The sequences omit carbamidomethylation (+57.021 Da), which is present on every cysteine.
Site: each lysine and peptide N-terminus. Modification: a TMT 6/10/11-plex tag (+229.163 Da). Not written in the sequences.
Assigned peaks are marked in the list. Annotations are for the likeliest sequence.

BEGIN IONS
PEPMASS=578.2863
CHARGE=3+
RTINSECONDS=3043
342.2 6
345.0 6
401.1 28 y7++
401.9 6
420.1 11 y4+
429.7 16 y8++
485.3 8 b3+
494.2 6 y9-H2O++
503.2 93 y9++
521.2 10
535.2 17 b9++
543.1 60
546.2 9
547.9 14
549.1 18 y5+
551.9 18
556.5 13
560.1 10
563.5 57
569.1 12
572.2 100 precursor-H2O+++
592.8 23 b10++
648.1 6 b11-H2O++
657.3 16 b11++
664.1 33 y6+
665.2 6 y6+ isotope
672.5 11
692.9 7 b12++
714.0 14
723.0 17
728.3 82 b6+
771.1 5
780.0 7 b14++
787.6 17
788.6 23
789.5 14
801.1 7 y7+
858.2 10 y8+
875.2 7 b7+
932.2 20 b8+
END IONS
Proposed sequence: LAAAGDFGHDEASSR
ID confidence: near certain
PTMs: only the fixed ones | Theoretical neutral mass: 1731.8379 Da | Backbone bonds with an ion: 9 of 14 | Protein match: Spectrin beta chain (Sptbn4, Q8VIE5) | Protein positions: 791-805 | Organism: Mus musculus | Measured neutral mass: 1731.837 Da | Order not shown by the fragments: L1-A3, A4-D6

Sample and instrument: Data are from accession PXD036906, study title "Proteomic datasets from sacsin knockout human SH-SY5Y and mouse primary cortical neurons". Taxon: Mus musculus. The protease here was trypsin. Fragmentation was carried out by CID. Fragment m/z values are accurate only to about 0.5.